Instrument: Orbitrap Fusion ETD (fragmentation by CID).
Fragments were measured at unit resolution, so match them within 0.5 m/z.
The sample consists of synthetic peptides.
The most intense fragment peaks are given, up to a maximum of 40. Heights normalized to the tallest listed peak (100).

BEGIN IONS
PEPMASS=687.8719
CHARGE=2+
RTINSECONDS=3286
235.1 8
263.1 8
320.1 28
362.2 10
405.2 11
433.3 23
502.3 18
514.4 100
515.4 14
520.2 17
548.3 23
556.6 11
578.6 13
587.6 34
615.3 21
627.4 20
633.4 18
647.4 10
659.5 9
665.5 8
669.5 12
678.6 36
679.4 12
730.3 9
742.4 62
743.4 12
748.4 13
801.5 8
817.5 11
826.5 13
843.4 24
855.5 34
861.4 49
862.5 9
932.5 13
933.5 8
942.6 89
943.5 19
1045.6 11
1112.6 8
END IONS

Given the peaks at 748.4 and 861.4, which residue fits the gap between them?
The gap equals 113.0 and corresponds to leucine or isoleucine (L/I), which has a residue mass of 113.1.

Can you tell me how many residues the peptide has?
12 residues in total.

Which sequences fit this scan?
DFGLSIDIPLER, probability 0.99

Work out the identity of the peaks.
235.1: a2
263.1: b2
320.1: b3
405.2: a4
433.3: b4
502.3: b5-H2O
514.4: y4
515.4: y4 isotope
520.2: b5
615.3: b6-H2O
627.4: y5
633.4: b6
678.6: parent-H2O^2
730.3: b7-H2O
742.4: y6
743.4: y6 isotope
748.4: b7
843.4: b8-H2O
855.5: y7
861.4: b8
862.5: b8 isotope
942.6: y8
943.5: y8 isotope
1112.6: y10

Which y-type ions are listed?
y4, y5, y6, y7, y8 and y10.

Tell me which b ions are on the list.
b2, b3, b4, b5, b6, b7 and b8.